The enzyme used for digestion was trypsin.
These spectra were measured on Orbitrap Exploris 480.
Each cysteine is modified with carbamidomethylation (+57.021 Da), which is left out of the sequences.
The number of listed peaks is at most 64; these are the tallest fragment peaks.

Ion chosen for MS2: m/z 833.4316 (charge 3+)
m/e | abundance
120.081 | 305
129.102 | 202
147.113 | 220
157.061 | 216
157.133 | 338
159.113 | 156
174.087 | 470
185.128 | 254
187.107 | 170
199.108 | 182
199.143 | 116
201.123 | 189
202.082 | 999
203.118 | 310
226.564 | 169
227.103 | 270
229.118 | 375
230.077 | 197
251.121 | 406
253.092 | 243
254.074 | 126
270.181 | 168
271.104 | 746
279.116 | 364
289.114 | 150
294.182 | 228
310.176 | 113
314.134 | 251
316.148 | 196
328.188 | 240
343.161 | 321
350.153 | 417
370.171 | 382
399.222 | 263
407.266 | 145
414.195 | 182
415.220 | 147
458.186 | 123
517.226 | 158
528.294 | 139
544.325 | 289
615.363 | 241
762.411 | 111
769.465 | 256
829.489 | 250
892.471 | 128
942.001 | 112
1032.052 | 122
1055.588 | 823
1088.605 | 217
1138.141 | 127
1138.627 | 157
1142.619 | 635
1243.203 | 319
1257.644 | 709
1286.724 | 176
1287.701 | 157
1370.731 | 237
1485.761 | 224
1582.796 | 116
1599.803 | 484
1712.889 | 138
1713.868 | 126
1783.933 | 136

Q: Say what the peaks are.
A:
- 147.11: y(1) +K
- 294.18: y(2) +F
- 407.27: y(3) +L
- 544.33: y(4) +H
- 615.36: y(5) +A
- 829.49: y(7) +TL
- 1055.59: y(9) +PE
- 528.29: y(9)++
- 1142.62: y(10) +S
- 1257.64: y(11) +D
- 1370.73: y(12) +L
- 1485.76: y(13) +D
- 1599.80: y(14) +N
- 1712.89: y(15) +I
- 1783.93: y(16) +A
- 892.47: y(16)++
- 942.00: y(17)++ +V
- 202.08: b(2) +NS
- 289.11: b(3) +S
- 517.23: b(5) +VE
- 129.10: y(1)-H2O
- 271.10: b(3)-H2O
- 370.17: b(4)-H2O
- 174.09: a(2)
- 157.13: int(AI-CO)
- 159.11: int(SV-CO)
- 185.13: int(AI)
- 187.11: int(SV)
- 199.11: int(PE-CO)
- 199.14: int(VV)
- 201.12: int(VE-CO)
- 227.10: int(PE)
- 229.12: int(VE)
- 230.08: int(ND)
- 270.18: int(VVA)
- 310.18: int(VEV-H2O)
- 314.13: int(SPE)
- 316.15: int(SVE)
- 328.19: int(VEV)
- 343.16: int(IND)
- 399.22: int(EVVA)
- 415.22: int(SVEV)
- 458.19: int(NDLD)
- 120.08: F immonium

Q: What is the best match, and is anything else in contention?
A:
1) NSSVEVVAINDLDSPETLAHLFK: near certain, 99%

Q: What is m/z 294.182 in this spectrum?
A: Ion: y(2). m/z: 294.182. Corresponds to the last 2 residues (FK), charge 1+.

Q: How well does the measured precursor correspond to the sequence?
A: The calculated m/z comes out at 833.4306, for an error of +1.2 ppm.

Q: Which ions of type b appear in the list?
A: b2, b3 and b5.